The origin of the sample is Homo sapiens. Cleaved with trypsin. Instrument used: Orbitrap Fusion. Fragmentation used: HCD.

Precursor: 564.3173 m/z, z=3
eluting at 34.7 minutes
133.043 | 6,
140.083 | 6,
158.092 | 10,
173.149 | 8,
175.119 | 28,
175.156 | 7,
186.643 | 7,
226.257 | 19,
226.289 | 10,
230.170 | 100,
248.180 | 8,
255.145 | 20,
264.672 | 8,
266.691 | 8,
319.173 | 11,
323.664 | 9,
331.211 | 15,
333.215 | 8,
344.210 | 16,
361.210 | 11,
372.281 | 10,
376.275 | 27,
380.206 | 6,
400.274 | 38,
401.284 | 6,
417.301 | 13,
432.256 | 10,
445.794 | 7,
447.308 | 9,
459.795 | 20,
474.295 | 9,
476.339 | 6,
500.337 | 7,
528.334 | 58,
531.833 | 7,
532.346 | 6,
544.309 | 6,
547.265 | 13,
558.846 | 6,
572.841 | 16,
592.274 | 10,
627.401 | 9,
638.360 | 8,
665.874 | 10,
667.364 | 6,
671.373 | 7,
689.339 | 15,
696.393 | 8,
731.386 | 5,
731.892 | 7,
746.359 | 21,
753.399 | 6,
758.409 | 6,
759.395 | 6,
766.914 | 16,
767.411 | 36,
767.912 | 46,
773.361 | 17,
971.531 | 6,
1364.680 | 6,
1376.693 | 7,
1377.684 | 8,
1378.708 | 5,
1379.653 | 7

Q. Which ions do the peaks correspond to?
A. y1-NH3 (158.092); y1 (175.119); tag ion (230.170); y2-NH3 (255.145); a1 (333.215); b1 (361.210); b4²⁺ (459.795); b2 (474.295); y5 (547.265); b6²⁺ (572.841); b7²⁺ (638.360); y10²⁺ (665.874); y7 (773.361)

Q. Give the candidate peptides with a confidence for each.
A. (+229.16)-MLSK(+229.16)PEMGSPR [98%]

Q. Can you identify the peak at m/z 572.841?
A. The peak at m/z 572.841 is b6²⁺: the first 6 residues (MLSKPE), charge 2+.